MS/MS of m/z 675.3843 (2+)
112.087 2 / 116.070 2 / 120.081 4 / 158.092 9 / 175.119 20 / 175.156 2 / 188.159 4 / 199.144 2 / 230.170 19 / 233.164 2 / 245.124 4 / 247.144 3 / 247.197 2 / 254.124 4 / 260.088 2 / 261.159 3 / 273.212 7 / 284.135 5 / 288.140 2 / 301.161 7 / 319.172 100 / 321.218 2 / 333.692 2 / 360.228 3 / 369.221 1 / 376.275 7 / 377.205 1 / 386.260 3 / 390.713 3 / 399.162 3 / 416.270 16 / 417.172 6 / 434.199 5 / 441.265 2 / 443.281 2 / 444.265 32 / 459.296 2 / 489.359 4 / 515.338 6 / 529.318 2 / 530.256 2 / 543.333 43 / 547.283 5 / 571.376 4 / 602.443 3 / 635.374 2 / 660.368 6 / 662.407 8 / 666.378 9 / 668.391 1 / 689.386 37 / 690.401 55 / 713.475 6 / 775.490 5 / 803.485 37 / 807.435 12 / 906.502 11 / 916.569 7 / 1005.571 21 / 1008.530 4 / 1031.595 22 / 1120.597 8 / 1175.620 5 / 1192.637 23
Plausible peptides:
1. (+229.16)-DVVFLIDGSR (prob. 99%)
Calculated mass: 1348.7554 Da | Precursor mass error: -1.0 ppm | Bond coverage: 8 of 9 | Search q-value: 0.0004 | Protein: Collagen alpha-3(VI) chain (Col6a3, E9PWQ3) | Protein's organism: Mus musculus | Stretches of unproven order: G8-S9
Identified fragments:
  175.119 y1 +R
  319.172 y3 +GS
  434.199 y4 +D
  547.283 y5 +I
  660.368 y6 +L
  807.435 y7 +F
  906.502 y8 +V
  1005.571 y9 +V
  444.265 b2 +(+229.16)-DV
  543.333 b3 +V
  690.401 b4 +F
  803.485 b5 +L
  916.569 b6 +I
  1031.595 b7 +D
  158.092 y1-NH3
  245.124 y2-NH3
  301.161 y3-H2O
  417.172 y4-NH3
  530.256 y5-NH3
  416.270 a2
  515.338 a3
  662.407 a4
  775.490 a5
  666.378 p-H2O^2+
  199.144 int VV
  233.164 int FL-CO
  247.144 int VF
  260.088 int DGS
  261.159 int FL
  360.228 int VFL
  459.296 int VVFL
  112.087 Imm-R-NH3
  120.081 Imm-F
  230.170 cleaved tag

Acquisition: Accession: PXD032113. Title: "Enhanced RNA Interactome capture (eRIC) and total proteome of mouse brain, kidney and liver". The sample was taken from Mus musculus. Recorded for this sample: strain: C57BL/6J; genotype: wild type. Digestion: trypsin. Acquired on Orbitrap Fusion Lumos.